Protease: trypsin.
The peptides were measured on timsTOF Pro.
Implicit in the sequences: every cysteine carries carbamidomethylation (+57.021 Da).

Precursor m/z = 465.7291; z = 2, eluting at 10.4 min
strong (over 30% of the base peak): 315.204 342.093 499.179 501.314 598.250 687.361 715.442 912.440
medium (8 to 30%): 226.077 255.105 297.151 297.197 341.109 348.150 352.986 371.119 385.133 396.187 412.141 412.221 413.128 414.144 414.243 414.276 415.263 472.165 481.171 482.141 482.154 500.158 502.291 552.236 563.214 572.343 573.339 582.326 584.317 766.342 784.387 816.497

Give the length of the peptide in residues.
The peptide is 9 residues long.

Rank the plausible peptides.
{"QDDASVPAK": 0.99}

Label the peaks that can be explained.
315.204 [y3], 341.109 [b3-H2O], 342.093 [b3-NH3], 412.141 [b4-H2O], 413.128 [b4-NH3], 414.276 [y4], 499.179 [b5-H2O], 500.158 [b5-NH3], 572.343 [y6], 598.250 [b6-H2O], 687.361 [y7], 766.342 [b8-H2O], 784.387 [y8-H2O]

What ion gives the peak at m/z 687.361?
m/z: 687.361 | Ion: y7 | Description: the last 7 residues (DASVPAK), charge 1+

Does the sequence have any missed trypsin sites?
Count: 0.

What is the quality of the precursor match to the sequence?
Calculation gives m/z 465.7300, hence an error of -1.9 ppm.

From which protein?
Protease II PtrB (ptrB, A0A0H3C724), residues 118 to 126.